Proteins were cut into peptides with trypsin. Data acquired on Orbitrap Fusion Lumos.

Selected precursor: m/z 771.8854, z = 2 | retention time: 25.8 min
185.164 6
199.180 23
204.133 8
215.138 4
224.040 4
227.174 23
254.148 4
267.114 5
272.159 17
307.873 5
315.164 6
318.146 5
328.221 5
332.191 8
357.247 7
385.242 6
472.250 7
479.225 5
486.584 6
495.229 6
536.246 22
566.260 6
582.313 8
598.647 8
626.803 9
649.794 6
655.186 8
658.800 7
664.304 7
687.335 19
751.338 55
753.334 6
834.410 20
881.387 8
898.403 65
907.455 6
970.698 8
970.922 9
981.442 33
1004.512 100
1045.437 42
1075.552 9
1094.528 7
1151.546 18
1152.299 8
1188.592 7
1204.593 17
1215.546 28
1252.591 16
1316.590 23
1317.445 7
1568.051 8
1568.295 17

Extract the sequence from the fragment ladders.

The uncharged mass of the precursor at m/z 771.8854 (2+) is 1541.756 Da.

y series from the C-terminal end, starting value H2O + H+ (19.018):
y2 204.133: +185.115 = a gap that could be G + K
y3 332.191: +128.058 = Q
y4 479.225: +147.034 = M(+15.99)
y5 536.246: +57.021 = G
y6 664.304: +128.058 = Q
y7 751.338: +87.034 = S
y8 898.403: +147.065 = F
y9 1045.437: +147.034 = M(+15.99)
y11 1215.546: +170.109 = a gap that could be A + V, or G + L/I
y12 1316.590: +101.044 = T
The whole peptide (MH+) lies 226.17 above the last y ion, matching tentatively L/I + L/I

From a start of one proton (1.007), the b ions read from the N-terminal end:
b2 227.174: +226.167 = tentatively L/I + L/I
b3 328.221: +101.047 = T
b4 385.242: +57.021 = G

b 385.242 plus y 1045.437 differs from the neutral mass plus two protons by 113.09 = L/I

Result: {226.167}TGLM[Oxidation]FSQGM[Oxidation]Q{185.115}, incomplete where a mass is shown. Leu and Ile weigh the same, so both are written L.

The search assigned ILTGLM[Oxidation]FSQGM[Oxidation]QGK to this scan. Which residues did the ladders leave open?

Gap 226.167 -> IL (226.168)
Gap 185.115 -> GK (185.116)
Its calculated mass is 1541.758 Da, and the precursor gives 1541.756.

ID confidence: very high
Fragment ions:
199.180,a2
204.133,y2
215.138,internal LT
227.174,b2
254.148,internal LTG-H2O
272.159,internal LTG
315.164,y3-NH3
318.146,internal GLM[Oxidation]
328.221,b3
332.191,y3
357.247,a4
385.242,b4
472.250,y5-CH4SO
479.225,y4
536.246,y5
626.803,y12-CH4SO²⁺
649.794,y12-H2O²⁺
658.800,y12²⁺
664.304,y6
687.335,y7-CH4SO
751.338,y7
834.410,y8-CH4SO
898.403,y8
981.442,y9-CH4SO
1045.437,y9
1094.528,y10-CH4SO
1151.546,y11-CH4SO
1215.546,y11
1252.591,y12-CH4SO
1316.590,y12